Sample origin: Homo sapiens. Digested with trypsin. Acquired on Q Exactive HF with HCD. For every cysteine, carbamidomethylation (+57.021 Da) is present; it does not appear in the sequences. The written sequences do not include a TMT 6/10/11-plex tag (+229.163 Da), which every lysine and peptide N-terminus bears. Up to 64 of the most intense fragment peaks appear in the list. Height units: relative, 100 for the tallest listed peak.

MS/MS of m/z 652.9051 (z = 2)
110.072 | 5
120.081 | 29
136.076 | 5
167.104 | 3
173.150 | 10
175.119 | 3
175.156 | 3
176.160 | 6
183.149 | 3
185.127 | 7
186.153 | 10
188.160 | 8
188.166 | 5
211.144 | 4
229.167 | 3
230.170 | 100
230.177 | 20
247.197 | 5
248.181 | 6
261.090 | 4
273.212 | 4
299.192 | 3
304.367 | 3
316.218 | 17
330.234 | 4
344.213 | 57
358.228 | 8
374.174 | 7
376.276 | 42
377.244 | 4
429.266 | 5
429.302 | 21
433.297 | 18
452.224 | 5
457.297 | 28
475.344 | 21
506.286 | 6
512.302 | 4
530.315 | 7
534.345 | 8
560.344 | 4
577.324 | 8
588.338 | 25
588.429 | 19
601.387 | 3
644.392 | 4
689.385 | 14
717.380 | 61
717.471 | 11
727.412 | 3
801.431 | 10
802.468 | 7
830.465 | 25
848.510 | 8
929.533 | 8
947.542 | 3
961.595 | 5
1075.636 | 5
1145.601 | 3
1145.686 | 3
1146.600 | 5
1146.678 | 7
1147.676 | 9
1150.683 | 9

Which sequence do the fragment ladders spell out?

The neutral mass of the precursor (m/z 652.9051, 2+) is 1303.796 Da.

y series, reading in from the C-terminus, initial value water plus a proton (19.018):
y1 376.276: +357.258 = K(+229.16)
y2 475.344: +99.068 = V
y3 588.429: +113.085 = L/I
y4 717.471: +129.042 = E
y5 848.510: +131.039 = M
y6 961.595: +113.085 = L/I
Difference between MH+ and the last y ion: 343.21 = N with the terminal +229.16

We read the b series from the N-terminus, starting from a proton (1.007):
b1 344.213: +343.206 = N with the terminal +229.16
b2 457.297: +113.084 = L/I
b3 588.338: +131.041 = M
b4 717.380: +129.042 = E
b5 830.465: +113.085 = L/I
b6 929.533: +99.068 = V
Final b -> MH+ less water: 357.26 = K(+229.16)

Match: NLMEIVK, calculated mass 1303.794 Da. The steps do not tell L from I, so the letters chosen there are not shown by the ladders.

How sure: 99%
Fragment ions:
376.276: y1
475.344: y2
588.429: y3
717.471: y4
848.510: y5
961.595: y6
344.213: b1
457.297: b2
588.338: b3
717.380: b4
830.465: b5
929.533: b6
316.218: a1
429.302: a2
560.344: a3
689.385: a4
802.468: a5
644.392: precursor-NH3^2
261.090: internal-ME
374.174: internal-LME
230.170: intact tag